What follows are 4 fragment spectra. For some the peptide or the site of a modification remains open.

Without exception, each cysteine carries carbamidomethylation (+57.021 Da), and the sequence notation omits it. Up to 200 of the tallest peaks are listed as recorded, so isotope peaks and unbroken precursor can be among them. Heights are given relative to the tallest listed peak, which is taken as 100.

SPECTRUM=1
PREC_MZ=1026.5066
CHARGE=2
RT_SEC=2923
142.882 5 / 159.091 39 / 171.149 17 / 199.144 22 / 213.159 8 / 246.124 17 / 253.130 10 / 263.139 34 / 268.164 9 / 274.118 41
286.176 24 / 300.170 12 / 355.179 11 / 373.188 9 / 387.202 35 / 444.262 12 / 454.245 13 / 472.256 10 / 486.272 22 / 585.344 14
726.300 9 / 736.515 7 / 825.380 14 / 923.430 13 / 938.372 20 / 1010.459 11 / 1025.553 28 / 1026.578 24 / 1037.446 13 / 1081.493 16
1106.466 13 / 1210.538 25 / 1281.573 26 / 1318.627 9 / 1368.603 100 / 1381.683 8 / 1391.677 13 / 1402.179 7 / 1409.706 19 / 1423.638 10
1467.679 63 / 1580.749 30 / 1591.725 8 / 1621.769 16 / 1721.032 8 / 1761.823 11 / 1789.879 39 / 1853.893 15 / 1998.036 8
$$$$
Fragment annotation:
  159.091 imm W
  171.149 a2+
  199.144 b2+
  213.159 internal LV
  246.124 internal SW-CO
  268.164 b3-H2O+
  274.118 internal SW
  286.176 b3+
  300.170 internal WL
  355.179 internal VSW-H2O
  373.188 internal VSW
  387.202 internal SWL
  444.262 a4+
  454.245 b4-H2O+
  472.256 b4+
  486.272 internal VSWL
  585.344 b5+
  1281.573 y12+
  1368.603 y13+
  1391.677 b13-H2O+
  1409.706 b13+
  1467.679 y14+
  1580.749 y15+
  1853.893 y17+
Putative peptide: VVSWLVSSDNPQPEMAPPV
Assignment confidence: 0.70
Runners-up: n/a
Measured neutral mass: 2050.999 Da

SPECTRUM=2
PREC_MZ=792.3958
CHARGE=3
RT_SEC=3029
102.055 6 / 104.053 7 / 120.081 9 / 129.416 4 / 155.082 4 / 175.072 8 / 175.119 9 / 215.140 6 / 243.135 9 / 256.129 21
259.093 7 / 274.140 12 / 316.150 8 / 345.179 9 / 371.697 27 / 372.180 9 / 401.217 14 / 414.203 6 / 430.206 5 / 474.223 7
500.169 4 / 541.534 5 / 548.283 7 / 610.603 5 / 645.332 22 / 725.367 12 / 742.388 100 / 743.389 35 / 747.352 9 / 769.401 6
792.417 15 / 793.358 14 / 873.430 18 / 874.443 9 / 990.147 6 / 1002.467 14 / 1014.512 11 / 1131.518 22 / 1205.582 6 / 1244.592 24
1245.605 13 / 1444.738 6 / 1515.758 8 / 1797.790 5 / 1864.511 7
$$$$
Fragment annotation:
  102.055 imm E
  104.053 imm M
  120.081 imm F
  175.072 b2+
  175.119 y1+
  215.140 internal LE-CO
  243.135 internal LE
  256.129 b3-H2O+
  259.093 internal EE
  274.140 b3+
  316.150 internal TDV
  345.179 b4+
  371.697 y6++
  401.217 y3+
  414.203 b5-H2O+
  548.283 y4+
  645.332 y5+
  725.367 y6-NH3+
  742.388 y6+
  743.389 y6+ M+1
  747.352 b8+
  873.430 y7+
  1002.467 y8+
  1014.512 b11-H2O+
  1131.518 y9+
  1244.592 y10+
  1245.605 y10+ M+1
  1515.758 y13+
Putative peptide: SSVASTDVLATVLEEMPPFPER
Assignment confidence: 0.99
Runners-up: n/a
Precursor mass error: -3.0 ppm | Bonds covered: 14 of 21 | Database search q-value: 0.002 | Measured neutral mass: 2374.166 Da

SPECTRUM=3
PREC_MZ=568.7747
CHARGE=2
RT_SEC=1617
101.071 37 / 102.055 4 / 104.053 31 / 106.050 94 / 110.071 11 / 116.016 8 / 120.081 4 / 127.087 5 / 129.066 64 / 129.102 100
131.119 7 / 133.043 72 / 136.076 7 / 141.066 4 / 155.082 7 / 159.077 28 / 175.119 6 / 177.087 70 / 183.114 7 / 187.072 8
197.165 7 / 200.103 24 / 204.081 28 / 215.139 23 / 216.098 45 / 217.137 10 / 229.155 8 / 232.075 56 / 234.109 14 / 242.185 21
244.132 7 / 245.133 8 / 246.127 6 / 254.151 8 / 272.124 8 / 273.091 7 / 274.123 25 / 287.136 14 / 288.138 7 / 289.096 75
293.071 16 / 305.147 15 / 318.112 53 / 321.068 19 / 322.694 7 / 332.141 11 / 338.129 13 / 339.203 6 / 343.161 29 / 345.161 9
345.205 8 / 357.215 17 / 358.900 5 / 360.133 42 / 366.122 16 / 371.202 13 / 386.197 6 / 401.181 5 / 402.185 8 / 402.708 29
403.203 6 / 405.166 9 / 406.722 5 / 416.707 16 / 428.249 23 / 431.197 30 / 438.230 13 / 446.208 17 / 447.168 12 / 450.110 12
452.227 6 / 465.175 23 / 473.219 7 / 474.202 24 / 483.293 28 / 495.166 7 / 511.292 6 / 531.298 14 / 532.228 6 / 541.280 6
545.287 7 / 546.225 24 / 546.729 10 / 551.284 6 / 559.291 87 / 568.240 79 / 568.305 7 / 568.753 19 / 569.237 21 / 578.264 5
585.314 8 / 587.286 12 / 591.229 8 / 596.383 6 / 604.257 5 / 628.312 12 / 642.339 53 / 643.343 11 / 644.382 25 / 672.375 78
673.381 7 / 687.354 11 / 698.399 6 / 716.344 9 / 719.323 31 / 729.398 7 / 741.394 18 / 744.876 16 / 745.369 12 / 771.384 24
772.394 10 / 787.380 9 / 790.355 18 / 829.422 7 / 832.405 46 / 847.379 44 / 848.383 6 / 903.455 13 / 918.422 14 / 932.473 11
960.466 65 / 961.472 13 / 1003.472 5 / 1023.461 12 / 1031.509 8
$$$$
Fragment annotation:
  104.053 imm M
  106.050 y1+
  133.043 imm C(cam)
  159.077 y2-H2O+
  177.087 y2+
  200.103 internal AGA
  216.098 y3-H2O+
  234.109 y3+
  242.185 b2+
  287.136 y4-H2O+
  289.096 internal CAG
  305.147 y4+
  318.112 internal DAM
  339.203 b3-H2O+
  345.161 internal ICA
  357.215 b3+
  360.133 internal CAGA
  405.166 internal MIC
  416.707 b7++
  428.249 b4+
  431.197 internal DAMI
  446.208 internal KDAM
  447.168 y5-H2O+
  452.227 b8++
  465.175 y5+
  531.298 a5+
  541.280 b5-H2O+
  559.291 b5+
  578.264 y6+
  644.382 a6+
  672.375 b6+
  673.381 b6+ M+1
  832.405 b7+
  932.473 a9+
  960.466 b9+
  961.472 b9+ M+1
  1023.461 y10+
  1031.509 b10+
Putative peptide: IKDAMICAGAS
Assignment confidence: 0.99
Runners-up: n/a
Precursor mass error: -1.5 ppm | Bonds covered: 10 of 10 | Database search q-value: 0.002 | Measured neutral mass: 1135.535 Da

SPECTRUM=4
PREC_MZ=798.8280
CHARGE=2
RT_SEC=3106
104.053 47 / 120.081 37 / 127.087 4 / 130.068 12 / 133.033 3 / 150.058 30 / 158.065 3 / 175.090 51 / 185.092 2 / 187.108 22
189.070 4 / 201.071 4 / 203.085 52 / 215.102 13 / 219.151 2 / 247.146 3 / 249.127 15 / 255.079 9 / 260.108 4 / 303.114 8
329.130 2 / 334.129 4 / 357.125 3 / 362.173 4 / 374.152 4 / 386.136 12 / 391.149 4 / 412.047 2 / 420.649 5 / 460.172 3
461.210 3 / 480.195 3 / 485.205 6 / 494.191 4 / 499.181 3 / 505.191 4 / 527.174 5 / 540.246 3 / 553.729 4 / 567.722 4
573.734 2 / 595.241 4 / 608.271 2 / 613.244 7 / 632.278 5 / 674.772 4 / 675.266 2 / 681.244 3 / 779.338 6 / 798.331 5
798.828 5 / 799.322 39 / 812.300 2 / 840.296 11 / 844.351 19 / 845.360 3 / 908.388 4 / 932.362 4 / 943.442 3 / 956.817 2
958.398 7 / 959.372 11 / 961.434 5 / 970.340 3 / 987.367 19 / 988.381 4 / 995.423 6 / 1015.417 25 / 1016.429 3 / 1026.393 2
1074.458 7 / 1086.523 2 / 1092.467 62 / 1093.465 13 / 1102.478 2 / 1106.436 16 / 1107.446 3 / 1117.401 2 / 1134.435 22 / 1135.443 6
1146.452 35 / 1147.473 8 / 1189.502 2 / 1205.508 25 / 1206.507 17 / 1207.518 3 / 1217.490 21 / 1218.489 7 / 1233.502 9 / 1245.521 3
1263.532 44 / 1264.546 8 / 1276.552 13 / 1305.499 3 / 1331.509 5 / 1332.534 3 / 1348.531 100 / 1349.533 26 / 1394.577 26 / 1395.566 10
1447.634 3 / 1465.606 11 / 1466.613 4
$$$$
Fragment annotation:
  104.053 imm M
  120.081 imm F
  150.058 y1+
  175.090 a2+
  185.092 internal PS
  189.070 internal MG
  203.085 b2+
  219.151 internal FV-CO
  247.146 internal FV
  249.127 y2+
  260.108 internal AMG
  303.114 internal MGN
  334.129 b3+
  374.152 internal AMGN
  386.136 y3+
  391.149 b4+
  485.205 y4+
  505.191 b5+
  608.271 internal PSEFF
  632.278 y5+
  779.338 y6+
  798.828 precursor++
  908.388 y7+
  995.423 y8+
  1074.458 y9-H2O+
  1092.467 y9+
  1093.465 y9+ M+1
  1245.521 y11-H2O+
  1263.532 y11+
  1264.546 y11+ M+1
  1331.509 b12-NH3+
  1348.531 b12+
  1349.533 b12+ M+1
  1394.577 y12+
  1465.606 y13+
  1466.613 y13+ M+1
Putative peptide: MAMGNPSEFFVDVM plus a sodium ion in place of a proton (+21.982 Da), site not determined
Assignment confidence: 0.90
Runners-up: n/a
Measured neutral mass: 1595.641 Da

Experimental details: Sample organism: Homo sapiens. Cleaved with trypsin. Tandem mass spectra were obtained on LTQ Orbitrap Elite by means of HCD fragmentation.